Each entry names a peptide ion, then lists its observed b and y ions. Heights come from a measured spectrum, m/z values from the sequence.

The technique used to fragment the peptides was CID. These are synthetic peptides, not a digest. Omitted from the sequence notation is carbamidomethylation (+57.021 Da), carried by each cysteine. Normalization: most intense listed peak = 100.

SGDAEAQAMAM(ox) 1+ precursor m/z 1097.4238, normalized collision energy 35
932.378(100) b(10)
861.341(77) b(9)
730.300(44) b(8)
659.263(14) b(7)
638.264(11) y(6)
567.227(10) y(5)
531.205(7) b(6)
767.306(4) y(7)
838.343(4) y(8)
439.168(3) y(4)
460.167(3) b(5)
953.370(2) y(9)

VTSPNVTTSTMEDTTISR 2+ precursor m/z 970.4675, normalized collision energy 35
826.893(100) y(15)(2+)
1342.615(68) y(12)
870.409(65) y(16)(2+)
952.440(49) y(8)
1241.568(30) y(11)
1140.520(26) y(10)
821.400(17) y(7)
1053.488(15) y(9)
692.357(11) y(6)
577.330(9) y(5)
598.320(9) b(6)
1441.684(8) y(13)
920.933(7) y(17)(2+)
476.283(6) y(4)
800.415(5) b(8)
1363.605(5) b(13)
499.251(4) b(5)
375.235(3) y(3)
699.367(3) b(7)
887.447(3) b(9)
1119.535(3) b(11)
1652.780(3) y(15)
1678.784(3) b(16)
721.346(2) y(13)(2+)
988.495(2) b(10)
1248.578(2) b(12)
1464.652(2) b(14)
1555.727(2) y(14)
1565.700(2) b(15)
1739.812(1) y(16)

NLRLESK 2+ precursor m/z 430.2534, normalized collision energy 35
626.362(100) b(5)
234.145(52) y(2)
713.394(15) b(6)
632.373(7) y(5)
384.235(5) b(3)
147.113(4) y(1)
373.232(4) y(6)(2+)
476.271(3) y(4)
497.319(3) b(4)
228.134(1) b(2)

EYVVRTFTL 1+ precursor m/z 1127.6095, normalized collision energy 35
998.567(100) y(8)
996.515(46) b(8)
647.351(28) b(5)
895.467(9) b(7)
637.367(8) y(5)
736.435(7) y(6)
392.182(6) b(3)
748.399(6) b(6)
835.504(5) y(7)
491.250(2) b(4)

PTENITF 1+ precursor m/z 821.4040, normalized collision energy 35
555.277(100) b(5)
656.325(48) b(6)
442.193(34) b(4)
328.150(10) b(3)
494.261(3) y(4)
623.304(2) y(5)
724.351(2) y(6)
380.218(1) y(3)

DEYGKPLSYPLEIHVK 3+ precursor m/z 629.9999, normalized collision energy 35
822.461(100) y(14)(2+)
418.255(78) y(7)(2+)
835.504(54) y(7)
740.930(31) y(13)(2+)
1053.489(27) b(9)
738.451(14) y(6)
890.425(13) b(8)
245.077(9) b(2)
499.787(8) y(8)(2+)
871.443(8) b(15)(2+)
496.324(7) y(4)
648.372(4) y(11)(2+)
543.303(3) y(9)(2+)
575.774(3) b(10)(2+)
712.419(3) y(12)(2+)
803.393(3) b(7)
246.181(2) y(2)
383.240(2) y(3)
408.140(2) b(3)
527.248(2) b(9)(2+)
593.257(2) b(5)
690.309(2) b(6)
696.838(2) b(12)(2+)
998.567(2) y(8)
1295.736(2) y(11)
445.716(1) b(8)(2+)
465.162(1) b(4)
1085.599(1) y(9)

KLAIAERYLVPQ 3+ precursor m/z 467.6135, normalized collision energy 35
579.356(100) b(10)(2+)
244.129(20) y(2)
529.821(10) b(9)(2+)
627.882(3) b(11)(2+)
343.198(2) y(3)